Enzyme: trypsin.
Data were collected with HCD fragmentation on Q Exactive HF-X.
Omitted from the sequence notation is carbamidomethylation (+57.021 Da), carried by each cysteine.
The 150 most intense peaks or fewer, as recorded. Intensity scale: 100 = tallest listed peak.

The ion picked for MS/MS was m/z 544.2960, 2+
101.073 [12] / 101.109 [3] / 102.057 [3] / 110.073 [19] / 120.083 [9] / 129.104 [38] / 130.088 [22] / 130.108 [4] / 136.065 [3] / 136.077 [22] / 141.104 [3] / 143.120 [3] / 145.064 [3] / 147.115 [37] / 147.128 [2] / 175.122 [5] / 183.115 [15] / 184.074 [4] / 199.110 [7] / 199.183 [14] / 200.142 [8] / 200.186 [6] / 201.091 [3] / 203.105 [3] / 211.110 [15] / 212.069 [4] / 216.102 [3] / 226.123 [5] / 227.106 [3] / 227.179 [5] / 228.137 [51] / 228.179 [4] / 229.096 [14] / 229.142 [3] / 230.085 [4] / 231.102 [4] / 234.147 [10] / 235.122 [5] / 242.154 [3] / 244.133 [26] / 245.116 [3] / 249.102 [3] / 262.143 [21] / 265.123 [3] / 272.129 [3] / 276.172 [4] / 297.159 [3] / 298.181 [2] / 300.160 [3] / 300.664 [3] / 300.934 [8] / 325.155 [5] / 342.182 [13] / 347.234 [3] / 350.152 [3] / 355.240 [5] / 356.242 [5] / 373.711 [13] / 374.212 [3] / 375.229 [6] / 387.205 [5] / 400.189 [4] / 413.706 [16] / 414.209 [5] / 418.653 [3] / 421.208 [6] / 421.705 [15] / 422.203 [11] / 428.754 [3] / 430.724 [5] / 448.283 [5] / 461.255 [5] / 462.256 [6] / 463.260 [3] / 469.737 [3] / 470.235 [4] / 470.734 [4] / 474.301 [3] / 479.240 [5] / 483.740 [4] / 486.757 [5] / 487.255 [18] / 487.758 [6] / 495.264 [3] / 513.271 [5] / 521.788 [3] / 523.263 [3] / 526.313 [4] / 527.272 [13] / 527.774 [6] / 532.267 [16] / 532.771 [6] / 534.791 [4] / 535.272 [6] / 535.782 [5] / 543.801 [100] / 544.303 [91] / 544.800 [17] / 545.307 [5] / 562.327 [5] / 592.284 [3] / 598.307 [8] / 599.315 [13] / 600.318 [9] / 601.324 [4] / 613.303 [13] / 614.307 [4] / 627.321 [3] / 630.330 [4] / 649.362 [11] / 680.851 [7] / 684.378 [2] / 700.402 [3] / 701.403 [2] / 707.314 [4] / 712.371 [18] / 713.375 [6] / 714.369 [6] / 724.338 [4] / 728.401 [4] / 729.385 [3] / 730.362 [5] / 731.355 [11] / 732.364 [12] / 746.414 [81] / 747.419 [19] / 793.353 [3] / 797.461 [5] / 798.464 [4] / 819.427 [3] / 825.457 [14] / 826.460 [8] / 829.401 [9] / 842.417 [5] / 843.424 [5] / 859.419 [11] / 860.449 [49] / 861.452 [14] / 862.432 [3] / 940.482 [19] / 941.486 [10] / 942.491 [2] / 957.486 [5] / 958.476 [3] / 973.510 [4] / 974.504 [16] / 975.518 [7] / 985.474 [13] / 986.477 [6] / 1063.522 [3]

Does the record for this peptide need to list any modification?
No modifications to list.

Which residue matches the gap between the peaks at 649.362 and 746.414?
The gap comes to 97.052. The residue that fits is proline (P), residue mass 97.053.

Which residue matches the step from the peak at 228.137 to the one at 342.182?
The match is asparagine (N): gap 114.045, residue mass 114.043.

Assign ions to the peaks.
147.115: y1 +K; 234.147: y2 +S; 347.234: y3 +L; 448.283: y4 +T; 562.327: y5 +N; 649.362: y6 +S; 746.414: y7 +P; 373.711: y7(2+); 974.504: y9 +NN; 228.137: b2 +IN; 342.182: b3 +N; 129.104: y1-H2O; 130.088: y1-NH3; 728.401: y7-H2O; 729.385: y7-NH3; 843.424: y8-NH3; 957.486: y9-NH3; 479.240: y9-NH3(2+); 211.110: b2-NH3; 325.155: b3-NH3; 724.338: b7-NH3; 200.142: a2; 535.782: precursor-NH3(2+); 400.189: int PSNT; 513.271: int PSNTL; 101.109: imm. K; 130.108: y1-H2O M+1; 229.142: b2 M+1; 374.212: y7(2+) M+1; 747.419: y7 M+1

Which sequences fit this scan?
INNPSNTLSK [0.99]

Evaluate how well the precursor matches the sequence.
The mass error is +9.7 ppm, as the calculated m/z is 544.2907.

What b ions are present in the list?
b2 and b3.

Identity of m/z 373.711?
The ion y7(2+) gives the peak at m/z 373.711; it corresponds to the last 7 residues (PSNTLSK), charge 2+.

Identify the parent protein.
MDR family MFS transporter (RAK27_03390, A0AAW9K1N7, Carnobacterium maltaromaticum), residues 425 to 434.